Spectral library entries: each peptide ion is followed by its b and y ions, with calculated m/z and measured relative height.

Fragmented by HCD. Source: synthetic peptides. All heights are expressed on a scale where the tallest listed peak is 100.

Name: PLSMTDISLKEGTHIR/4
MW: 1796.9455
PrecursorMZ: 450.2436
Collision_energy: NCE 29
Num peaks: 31
175.119 28 y1
211.144 24 b2
213.135 6 y3^2+
288.203 13 y2
292.169 3 y5^2+
298.176 17 b3
347.533 12 y9^3+
385.228 32 y10^3+
420.738 37 y7^2+
425.262 9 y3
429.217 16 b4
457.253 9 y12^3+
477.280 21 y8^2+
500.933 6 y13^3+
520.796 90 y9^2+
526.310 3 y4
529.943 10 y14^3+
530.264 7 b5
543.797 7 b10^2+
567.638 10 y15^3+
577.338 40 y10^2+
583.331 33 y5
634.852 38 y11^2+
645.291 47 b6
685.375 100 y12^2+
712.374 50 y6
750.896 29 y13^2+
794.412 31 y14^2+
840.469 16 y7
953.553 4 y8
1040.585 11 y9

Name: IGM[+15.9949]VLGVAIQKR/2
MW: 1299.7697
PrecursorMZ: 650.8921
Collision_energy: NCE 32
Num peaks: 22
171.113 3 b2
175.119 15 y1
303.214 3 y2
318.148 33 b3
417.217 20 b4
442.787 5 y8^2+
492.322 4 y9^2+
530.301 4 b5
544.357 8 y4
565.839 9 y10^2+
587.322 3 b6
594.350 11 y11^2+
615.394 27 y5
686.391 2 b7
714.462 12 y6
757.428 3 b8
771.484 100 y7
884.568 56 y8
983.636 22 y9
998.570 1 b10
1126.665 2 b11
1187.693 2 y11

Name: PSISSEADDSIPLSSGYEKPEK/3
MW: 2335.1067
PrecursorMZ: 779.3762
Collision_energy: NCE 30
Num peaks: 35
147.113 6 y1
185.092 24 b2
276.155 2 y2
298.176 21 b3
373.208 26 y3
385.208 13 b4
425.719 2 y7^2+
469.235 3 y8^2+
472.240 4 b5
501.303 15 y4
512.751 10 y9^2+
569.293 5 y10^2+
601.283 11 b6
617.819 93 y11^2+
630.346 6 y5
672.320 11 b7
674.361 3 y12^2+
787.347 18 b8
793.409 6 y6
832.904 2 y15^2+
850.430 17 y7
868.423 3 y16^2+
902.374 21 b9
937.463 18 y8
976.460 4 y18^2+
989.406 27 b10
1019.976 8 y19^2+
1024.495 50 y9
1076.518 4 y20^2+
1102.490 10 b11
1120.034 5 y21^2+
1137.579 12 y10
1234.631 100 y11
1347.715 2 y12
1434.747 2 y13

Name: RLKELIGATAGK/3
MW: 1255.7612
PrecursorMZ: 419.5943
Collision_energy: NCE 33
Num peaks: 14
147.113 29 y1
204.134 36 y2
264.169 15 b4^2+
270.192 9 b2
275.171 28 y3
320.711 20 b5^2+
376.219 22 y4
398.287 23 b3
447.256 10 y5
504.278 100 y6
527.324 50 b10^2+
527.330 50 b4
617.362 22 y7
640.414 44 b5

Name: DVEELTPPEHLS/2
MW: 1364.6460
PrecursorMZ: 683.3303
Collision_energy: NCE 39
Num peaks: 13
106.050 4 y1
110.071 22 imm H
215.103 54 b2
219.134 3 y2
344.145 30 b3
356.193 26 y3
473.188 18 b4
485.235 4 y4
582.288 21 y5
586.272 2 b5
679.341 100 y6
780.389 7 y7
893.473 1 y8

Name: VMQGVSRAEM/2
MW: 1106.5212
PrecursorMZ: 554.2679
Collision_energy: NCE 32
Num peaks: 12
150.058 13 y1
231.116 13 b2
359.175 3 b3
416.196 4 b4
506.239 3 y4
593.271 34 y5
692.340 15 y6
749.361 100 y7
758.398 4 b7
877.420 84 y8
958.477 4 b9
1008.460 17 y9

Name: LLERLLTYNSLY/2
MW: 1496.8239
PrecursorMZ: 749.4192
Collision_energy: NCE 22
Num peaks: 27
182.081 18 y1
227.175 6 b2
295.165 27 y2
356.218 1 b3
382.197 9 y3
420.271 1 b7^2+
496.240 11 y4
501.803 2 b8^2+
512.319 4 b4
558.824 18 b9^2+
602.340 100 b10^2+
625.403 8 b5
658.882 25 b11^2+
659.304 7 y5
692.877 1 y11^2+
738.487 51 b6
760.351 15 y6
839.535 22 b7
873.435 2 y7
986.519 1 y8
1002.598 23 b8
1116.641 17 b9
1142.620 1 y9
1203.673 40 b10
1271.663 4 y10
1316.757 11 b11
1384.747 1 y11